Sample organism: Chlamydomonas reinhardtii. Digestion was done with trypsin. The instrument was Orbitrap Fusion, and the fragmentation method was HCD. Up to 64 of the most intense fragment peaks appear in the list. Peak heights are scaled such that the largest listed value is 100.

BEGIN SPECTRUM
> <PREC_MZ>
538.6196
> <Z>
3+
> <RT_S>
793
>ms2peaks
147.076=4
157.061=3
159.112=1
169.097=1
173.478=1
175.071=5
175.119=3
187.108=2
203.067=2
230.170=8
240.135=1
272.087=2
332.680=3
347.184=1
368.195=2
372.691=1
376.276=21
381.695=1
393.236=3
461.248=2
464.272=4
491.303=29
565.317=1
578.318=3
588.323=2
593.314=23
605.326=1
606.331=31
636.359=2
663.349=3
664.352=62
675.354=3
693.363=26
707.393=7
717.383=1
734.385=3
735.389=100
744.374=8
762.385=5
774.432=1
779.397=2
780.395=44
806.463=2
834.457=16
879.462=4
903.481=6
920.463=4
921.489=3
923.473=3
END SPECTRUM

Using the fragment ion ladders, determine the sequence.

In neutral form, the 3+ precursor at m/z 538.6196 has a mass of 1612.837 Da.

Take water plus a proton (19.018) as the start and read the y series from the C-terminus:
y1 376.276: +357.258 = K(+229.16)
y2 491.303: +115.027 = D
y3 606.331: +115.028 = D
y4 693.363: +87.032 = S
y5 780.395: +87.032 = S
y6 879.462: +99.067 = V
Difference between MH+ and the last y ion: 734.38 = an unassigned stretch

In the b series, reading runs from the N-terminus and begins at a proton (1.007):
b1 393.236: +392.229 = Y with the terminal +229.16
b2 464.272: +71.036 = A
b3 593.314: +129.042 = E
b4 664.352: +71.038 = A
b5 735.389: +71.037 = A
b6 834.457: +99.068 = V
b7 921.489: +87.032 = S

The match is (tmt)-YAEAAVSSDDK(tmt) (calculated mass 1612.835 Da).

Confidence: high
Labelled peaks: 147.076: SS-CO internal, 157.061: SS-H2O internal, 159.112: VS-CO internal, 169.097: VS-H2O internal, 175.071: SS internal, 187.108: VS internal, 203.067: SD internal, 230.170: tag ion, 347.184: y4²⁺, 376.276: y1, 381.695: y5-H2O²⁺, 393.236: b1, 464.272: b2, 491.303: y2, 565.317: a3, 588.323: y3-H2O, 593.314: b3, 606.331: y3, 636.359: a4, 664.352: b4, 675.354: y4-H2O, 693.363: y4, 707.393: a5, 717.383: b5-H2O, 735.389: b5, 762.385: y5-H2O, 780.395: y5, 806.463: a6, 834.457: b6, 879.462: y6, 903.481: b7-H2O, 921.489: b7